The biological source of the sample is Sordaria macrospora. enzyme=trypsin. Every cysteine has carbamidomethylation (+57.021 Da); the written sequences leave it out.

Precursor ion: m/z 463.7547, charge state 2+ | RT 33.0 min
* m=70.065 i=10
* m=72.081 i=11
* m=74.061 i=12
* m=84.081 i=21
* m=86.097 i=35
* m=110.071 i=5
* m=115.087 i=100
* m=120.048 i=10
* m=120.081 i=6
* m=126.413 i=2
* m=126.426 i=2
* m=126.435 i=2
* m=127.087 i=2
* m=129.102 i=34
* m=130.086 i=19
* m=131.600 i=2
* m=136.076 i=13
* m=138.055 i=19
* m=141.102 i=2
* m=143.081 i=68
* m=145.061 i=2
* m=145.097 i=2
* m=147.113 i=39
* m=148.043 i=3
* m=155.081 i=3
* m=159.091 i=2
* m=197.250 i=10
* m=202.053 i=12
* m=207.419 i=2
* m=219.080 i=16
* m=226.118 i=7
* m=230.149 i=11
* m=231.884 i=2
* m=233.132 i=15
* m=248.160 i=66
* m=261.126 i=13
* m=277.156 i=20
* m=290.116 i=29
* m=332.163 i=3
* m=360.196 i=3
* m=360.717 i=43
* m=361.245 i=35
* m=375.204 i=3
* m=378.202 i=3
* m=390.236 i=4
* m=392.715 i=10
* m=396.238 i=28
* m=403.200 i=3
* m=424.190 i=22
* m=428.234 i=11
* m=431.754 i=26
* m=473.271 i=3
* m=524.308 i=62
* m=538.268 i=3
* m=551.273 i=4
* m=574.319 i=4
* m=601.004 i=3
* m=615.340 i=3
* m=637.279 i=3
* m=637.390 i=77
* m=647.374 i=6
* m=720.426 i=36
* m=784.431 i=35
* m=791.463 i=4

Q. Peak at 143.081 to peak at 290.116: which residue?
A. Here the gap is 147.035, a match for methionine (M) with oxidation with its residue mass of 147.035.

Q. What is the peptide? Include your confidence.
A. AAM(+15.99)IYLTK, 0.99

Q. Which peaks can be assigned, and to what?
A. 115.087 a2, 637.390 y5, 143.081 b2, 248.160 y2, 524.308 y4, 360.717 y6-CH4SO^2, 147.113 y1, 720.426 y6-CH4SO, 86.097 immonium L/I, 784.431 y6, 361.245 y3, 129.102 y1-H2O, 290.116 b3, 396.238 y7-CH4SO^2, 431.754 precursor-CH4SO^2, 424.190 internal M(+15.99)IY, 84.081 immonium K-NH3, 277.156 internal IY, 130.086 y1-NH3, 219.080 internal AM(+15.99), 233.132 internal M(+15.99)I-CO, 261.126 internal M(+15.99)I, 136.076 immonium Y, 74.061 immonium T, 230.149 y2-H2O, 428.234 y7^2, 392.715 y6^2, 226.118 b3-CH4SO, 791.463 y7-CH4SO, 390.236 internal IYL, 332.163 internal AM(+15.99)I, 403.200 b4, 378.202 internal YLT, 375.204 a4

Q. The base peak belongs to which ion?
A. Identity of m/z 115.087: a2 - the first 2 residues (AA), charge 1+, minus CO.

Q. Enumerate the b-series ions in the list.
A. b2, b3 and b4.